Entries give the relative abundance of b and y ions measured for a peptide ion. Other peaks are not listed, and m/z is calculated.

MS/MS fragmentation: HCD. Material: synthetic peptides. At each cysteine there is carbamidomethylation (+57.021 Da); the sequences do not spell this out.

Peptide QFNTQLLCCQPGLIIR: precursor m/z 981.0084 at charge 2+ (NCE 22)
BEGIN PEAKS
MZ 175.119 relInt 16 label y1
MZ 276.134 relInt 7 label b2
MZ 288.203 relInt 32 label y2
MZ 401.287 relInt 37 label y3
MZ 491.225 relInt 7 label b4
MZ 619.283 relInt 20 label b5
MZ 668.445 relInt 100 label y6
MZ 732.367 relInt 17 label b6
MZ 796.504 relInt 24 label y7
MZ 843.445 relInt 5 label y14^2
MZ 845.452 relInt 23 label b7
MZ 956.535 relInt 38 label y8
MZ 1005.482 relInt 5 label b8
MZ 1116.565 relInt 100 label y9
MZ 1165.513 relInt 6 label b9
MZ 1229.649 relInt 81 label y10
MZ 1293.571 relInt 36 label b10
MZ 1342.733 relInt 56 label y11
MZ 1470.792 relInt 13 label y12
MZ 1685.883 relInt 5 label y14
END PEAKS

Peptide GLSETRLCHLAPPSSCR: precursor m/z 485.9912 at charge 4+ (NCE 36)
BEGIN PEAKS
MZ 171.113 relInt 18 label b2
MZ 175.119 relInt 14 label y1
MZ 303.637 relInt 19 label y5^2
MZ 335.150 relInt 6 label y2
MZ 352.163 relInt 53 label y6^2
MZ 422.182 relInt 18 label y3
MZ 485.243 relInt 29 label y12^3
MZ 509.214 relInt 38 label y4
MZ 527.759 relInt 21 label b9^2
MZ 584.301 relInt 12 label b10^2
MZ 606.266 relInt 97 label y5
MZ 619.819 relInt 14 label b11^2
MZ 703.319 relInt 100 label y6
MZ 774.356 relInt 32 label y7
MZ 887.440 relInt 6 label y8
MZ 917.451 relInt 11 label b8
MZ 1054.510 relInt 8 label b9
END PEAKS

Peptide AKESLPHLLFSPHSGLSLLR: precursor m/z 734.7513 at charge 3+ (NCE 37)
BEGIN PEAKS
MZ 175.119 relInt 54 label y1
MZ 200.139 relInt 41 label b2
MZ 288.203 relInt 8 label y2
MZ 329.182 relInt 25 label b3
MZ 382.208 relInt 17 label b7^2
MZ 401.287 relInt 4 label y3
MZ 416.214 relInt 11 label b4
MZ 438.751 relInt 5 label b8^2
MZ 441.761 relInt 26 label y8^2
MZ 488.319 relInt 11 label y4
MZ 490.288 relInt 20 label y9^2
MZ 529.298 relInt 14 label b5
MZ 533.804 relInt 8 label y10^2
MZ 601.403 relInt 6 label y5
MZ 607.338 relInt 5 label y11^2
MZ 658.425 relInt 38 label y6
MZ 663.880 relInt 6 label y12^2
MZ 720.422 relInt 13 label y13^2
MZ 745.457 relInt 90 label y7
MZ 763.410 relInt 12 label b7
MZ 788.952 relInt 24 label y14^2
MZ 837.478 relInt 31 label y15^2
MZ 876.494 relInt 9 label b8
MZ 882.516 relInt 33 label y8
MZ 901.483 relInt 4 label b17^2
MZ 979.568 relInt 100 label y9
MZ 989.578 relInt 6 label b9
MZ 1066.600 relInt 63 label y10
MZ 1213.669 relInt 81 label y11
MZ 1326.753 relInt 69 label y12
MZ 1439.837 relInt 34 label y13
MZ 1576.896 relInt 5 label y14
END PEAKS

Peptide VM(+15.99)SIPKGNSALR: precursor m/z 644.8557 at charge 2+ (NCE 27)
BEGIN PEAKS
MZ 175.119 relInt 7 label y1
MZ 247.111 relInt 14 label b2
MZ 334.143 relInt 17 label b3
MZ 421.746 relInt 9 label y8^2
MZ 447.227 relInt 5 label b4
MZ 521.804 relInt 8 label y10^2
MZ 595.322 relInt 8 label y11^2
MZ 617.337 relInt 9 label y6
MZ 842.484 relInt 100 label y8
MZ 955.568 relInt 3 label y9
MZ 1042.600 relInt 16 label y10
END PEAKS

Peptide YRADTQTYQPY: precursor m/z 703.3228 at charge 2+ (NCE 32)
BEGIN PEAKS
MZ 182.081 relInt 8 label y1
MZ 279.134 relInt 100 label y2
MZ 320.172 relInt 2 label b2
MZ 368.175 relInt 1 label b6^2
MZ 391.209 relInt 1 label b3
MZ 418.698 relInt 2 label b7^2
MZ 500.230 relInt 1 label b8^2
MZ 506.236 relInt 12 label b4
MZ 564.259 relInt 1 label b9^2
MZ 607.283 relInt 4 label b5
MZ 612.786 relInt 1 label b10^2
MZ 735.342 relInt 11 label b6
MZ 836.390 relInt 19 label b7
MZ 999.453 relInt 19 label b8
MZ 1127.512 relInt 51 label b9
END PEAKS

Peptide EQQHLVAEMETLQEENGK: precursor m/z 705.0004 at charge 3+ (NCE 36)
BEGIN PEAKS
MZ 147.113 relInt 19 label y1
MZ 204.134 relInt 42 label y2
MZ 258.108 relInt 20 label b2
MZ 318.177 relInt 71 label y3
MZ 318.659 relInt 6 label b5^2
MZ 352.664 relInt 5 label y6^2
MZ 368.193 relInt 4 label b6^2
MZ 386.167 relInt 11 label b3
MZ 403.711 relInt 8 label b7^2
MZ 447.220 relInt 39 label y4
MZ 459.730 relInt 4 label y8^2
MZ 468.233 relInt 10 label b8^2
MZ 523.226 relInt 55 label b4
MZ 533.753 relInt 5 label b9^2
MZ 576.262 relInt 78 label y5
MZ 636.310 relInt 83 label b5
MZ 704.321 relInt 69 label y6
MZ 705.340 relInt 20 label b12^2
MZ 735.378 relInt 73 label b6
MZ 806.416 relInt 54 label b7
MZ 817.405 relInt 53 label y7
MZ 918.453 relInt 73 label y8
MZ 935.458 relInt 100 label b8
MZ 1047.495 relInt 21 label y9
MZ 1066.499 relInt 22 label b9
MZ 1178.536 relInt 7 label y10
MZ 1195.541 relInt 12 label b10
END PEAKS

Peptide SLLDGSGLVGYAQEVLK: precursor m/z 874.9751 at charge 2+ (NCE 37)
BEGIN PEAKS
MZ 147.113 relInt 19 label y1
MZ 201.123 relInt 100 label b2
MZ 260.197 relInt 25 label y2
MZ 314.207 relInt 9 label b3
MZ 359.265 relInt 20 label y3
MZ 429.234 relInt 6 label b4
MZ 486.256 relInt 3 label b5
MZ 488.308 relInt 25 label y4
MZ 573.288 relInt 3 label b6
MZ 616.366 relInt 17 label y5
MZ 630.309 relInt 10 label b7
MZ 687.404 relInt 31 label y6
MZ 743.393 relInt 4 label b8
MZ 842.462 relInt 1 label b9
MZ 850.467 relInt 12 label y7
MZ 907.488 relInt 61 label y8
MZ 1006.557 relInt 34 label y9
MZ 1119.641 relInt 6 label y10
MZ 1176.662 relInt 13 label y11
MZ 1263.694 relInt 5 label y12
MZ 1320.716 relInt 8 label y13
MZ 1435.743 relInt 7 label y14
MZ 1548.827 relInt 2 label y15
END PEAKS

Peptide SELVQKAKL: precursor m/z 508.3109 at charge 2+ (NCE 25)
BEGIN PEAKS
MZ 132.102 relInt 6 label y1
MZ 217.082 relInt 100 label b2
MZ 260.197 relInt 16 label y2
MZ 294.197 relInt 1 label y5^2
MZ 330.166 relInt 64 label b3
MZ 331.234 relInt 9 label y3
MZ 343.732 relInt 5 label y6^2
MZ 400.274 relInt 77 label y7^2
MZ 429.234 relInt 19 label b4
MZ 442.764 relInt 30 label b8^2
MZ 459.329 relInt 17 label y4
MZ 464.795 relInt 10 label y8^2
MZ 557.293 relInt 5 label b5
MZ 587.388 relInt 48 label y5
MZ 685.388 relInt 3 label b6
MZ 686.456 relInt 53 label y6
MZ 756.425 relInt 26 label b7
MZ 799.540 relInt 45 label y7
MZ 884.520 relInt 5 label b8
END PEAKS

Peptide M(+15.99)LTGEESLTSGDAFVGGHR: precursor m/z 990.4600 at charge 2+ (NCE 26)
BEGIN PEAKS
MZ 175.119 relInt 34 label y1
MZ 261.127 relInt 42 label b2
MZ 362.174 relInt 24 label b3
MZ 369.199 relInt 7 label y3
MZ 426.221 relInt 66 label y4
MZ 525.289 relInt 26 label y5
MZ 548.238 relInt 12 label b5
MZ 672.358 relInt 20 label y6
MZ 677.281 relInt 22 label b6
MZ 743.395 relInt 48 label y7
MZ 764.313 relInt 10 label b7
MZ 809.876 relInt 27 label y16^2
MZ 858.422 relInt 9 label y8
MZ 860.400 relInt 69 label y17^2
MZ 877.397 relInt 11 label b8
MZ 915.443 relInt 54 label y9
MZ 978.445 relInt 18 label b9
MZ 1002.475 relInt 79 label y10
MZ 1103.523 relInt 100 label y11
MZ 1216.607 relInt 30 label y12
MZ 1237.525 relInt 8 label b12
MZ 1303.639 relInt 52 label y13
MZ 1432.682 relInt 20 label y14
MZ 1455.631 relInt 7 label b14
MZ 1618.746 relInt 8 label y16
END PEAKS

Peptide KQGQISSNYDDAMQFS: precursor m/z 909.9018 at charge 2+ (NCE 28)
BEGIN PEAKS
MZ 106.050 relInt 13 label y1
MZ 253.118 relInt 63 label y2
MZ 381.177 relInt 36 label y3
MZ 442.241 relInt 16 label b4
MZ 555.325 relInt 74 label b5
MZ 618.778 relInt 54 label b11^2
MZ 642.357 relInt 20 label b6
MZ 654.297 relInt 100 label b12^2
MZ 719.817 relInt 17 label b13^2
MZ 729.389 relInt 13 label b7
MZ 783.846 relInt 33 label b14^2
MZ 843.432 relInt 33 label b8
MZ 857.380 relInt 76 label b15^2
MZ 1006.495 relInt 24 label b9
MZ 1121.522 relInt 27 label b10
MZ 1307.586 relInt 65 label b12
MZ 1438.627 relInt 48 label b13
END PEAKS

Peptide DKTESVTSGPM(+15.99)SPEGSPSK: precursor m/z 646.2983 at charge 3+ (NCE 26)
BEGIN PEAKS
MZ 147.113 relInt 4 label y1
MZ 234.145 relInt 3 label y2
MZ 244.129 relInt 7 label b2
MZ 331.198 relInt 31 label y3
MZ 345.177 relInt 3 label b3
MZ 351.177 relInt 40 label y7^2
MZ 381.187 relInt 6 label b7^2
MZ 394.693 relInt 12 label y8^2
MZ 418.230 relInt 4 label y4
MZ 453.214 relInt 3 label b9^2
MZ 468.211 relInt 1 label y9^2
MZ 474.219 relInt 9 label b4
MZ 475.251 relInt 11 label y5
MZ 501.741 relInt 8 label b10^2
MZ 516.737 relInt 100 label y10^2
MZ 545.248 relInt 67 label y11^2
MZ 561.251 relInt 10 label b5
MZ 575.258 relInt 13 label b11^2
MZ 588.764 relInt 40 label y12^2
MZ 604.294 relInt 8 label y6
MZ 618.774 relInt 11 label b12^2
MZ 639.288 relInt 46 label y13^2
MZ 660.320 relInt 34 label b6
MZ 688.822 relInt 4 label y14^2
MZ 701.346 relInt 87 label y7
MZ 731.822 relInt 2 label b14^2
MZ 732.338 relInt 6 label y15^2
MZ 760.333 relInt 1 label b15^2
MZ 761.368 relInt 17 label b7
MZ 788.378 relInt 55 label y8
MZ 796.859 relInt 1 label y16^2
MZ 803.849 relInt 4 label b16^2
MZ 847.383 relInt 3 label y17^2
MZ 848.400 relInt 17 label b8
MZ 852.375 relInt 1 label b17^2
MZ 905.421 relInt 30 label b9
MZ 935.414 relInt 11 label y9
MZ 1032.467 relInt 18 label y10
MZ 1089.488 relInt 9 label y11
MZ 1149.509 relInt 5 label b11
MZ 1176.520 relInt 6 label y12
MZ 1236.541 relInt 9 label b12
MZ 1277.568 relInt 1 label y13
END PEAKS

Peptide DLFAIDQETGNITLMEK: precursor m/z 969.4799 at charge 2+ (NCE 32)
BEGIN PEAKS
MZ 147.113 relInt 14 label y1
MZ 229.118 relInt 61 label b2
MZ 276.155 relInt 17 label y2
MZ 376.187 relInt 100 label b3
MZ 407.196 relInt 34 label y3
MZ 447.224 relInt 82 label b4
MZ 520.280 relInt 20 label y4
MZ 560.308 relInt 11 label b5
MZ 621.328 relInt 43 label y5
MZ 734.412 relInt 14 label y6
MZ 905.476 relInt 30 label y8
MZ 1006.524 relInt 39 label y9
MZ 1135.566 relInt 27 label y10
MZ 1263.625 relInt 21 label y11
MZ 1378.652 relInt 71 label y12
MZ 1491.736 relInt 26 label y13
MZ 1562.773 relInt 13 label y14
END PEAKS